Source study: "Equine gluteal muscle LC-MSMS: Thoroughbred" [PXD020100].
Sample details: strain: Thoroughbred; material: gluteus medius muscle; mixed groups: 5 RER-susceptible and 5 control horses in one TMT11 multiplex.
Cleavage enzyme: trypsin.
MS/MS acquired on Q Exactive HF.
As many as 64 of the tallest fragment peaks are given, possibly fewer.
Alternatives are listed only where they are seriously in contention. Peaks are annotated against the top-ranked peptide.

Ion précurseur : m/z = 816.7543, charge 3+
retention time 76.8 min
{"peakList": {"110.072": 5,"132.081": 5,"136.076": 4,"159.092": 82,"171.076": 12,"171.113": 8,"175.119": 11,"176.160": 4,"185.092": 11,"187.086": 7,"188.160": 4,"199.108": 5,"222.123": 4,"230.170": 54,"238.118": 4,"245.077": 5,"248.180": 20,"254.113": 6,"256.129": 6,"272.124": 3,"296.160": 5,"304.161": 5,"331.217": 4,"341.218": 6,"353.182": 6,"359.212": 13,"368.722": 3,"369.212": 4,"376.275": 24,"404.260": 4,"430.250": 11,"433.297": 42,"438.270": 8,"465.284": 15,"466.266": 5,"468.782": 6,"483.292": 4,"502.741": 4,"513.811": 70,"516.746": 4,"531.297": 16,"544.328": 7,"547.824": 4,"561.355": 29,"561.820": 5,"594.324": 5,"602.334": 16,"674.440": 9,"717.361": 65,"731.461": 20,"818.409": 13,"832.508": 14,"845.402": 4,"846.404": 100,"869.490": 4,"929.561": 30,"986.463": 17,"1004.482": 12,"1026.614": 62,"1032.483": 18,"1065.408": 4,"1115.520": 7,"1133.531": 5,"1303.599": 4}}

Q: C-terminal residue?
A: Lysine, K.

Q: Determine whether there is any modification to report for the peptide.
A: Yes, the following: a TMT 6/10/11-plex tag on the N-terminus and a TMT 6/10/11-plex tag on K19.

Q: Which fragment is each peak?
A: 376.275 -> y(1), 433.297 -> y(2), 561.355 -> y(3), 674.440 -> y(4), 731.461 -> y(5), 832.508 -> y(6), 929.561 -> y(7), 465.284 -> y(7) 2+, 1026.614 -> y(8), 513.811 -> y(8) 2+, 359.212 -> b(1), 430.250 -> b(2), 531.297 -> b(3), 602.334 -> b(4), 717.361 -> b(5), 846.404 -> b(6), 1032.483 -> b(7), 1133.531 -> b(8), 544.328 -> y(3)-NH3, 1115.520 -> b(8)-H2O, 1303.599 -> b(10)-H2O, 331.217 -> a(1), 818.409 -> a(6), 1004.482 -> a(7), 171.113 -> int. GL, 199.108 -> int. TP, 238.118 -> int. PTG-H2O, 245.077 -> int. DE, 256.129 -> int. PTG, 296.160 -> int. TPP, 353.182 -> int. PPTG, 369.212 -> int. PTGL, 466.266 -> int. PPTGL, 594.324 -> int. PPTGLQ, 159.092 -> Imm-W, 230.170 -> intact tag

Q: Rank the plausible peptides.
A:
1) (tmt)-EATADEWTTSTPPTGLQGK(tmt)	confident

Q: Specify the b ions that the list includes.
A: b1, b2, b3, b4, b5, b6, b7 and b8.

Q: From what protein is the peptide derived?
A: Titin (TTN, A0A5F5PKC5), residues 25933 to 25951.

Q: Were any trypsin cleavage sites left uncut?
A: No missed sites.

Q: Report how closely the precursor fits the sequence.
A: The error is -7.1 ppm relative to the theoretical m/z of 816.7601.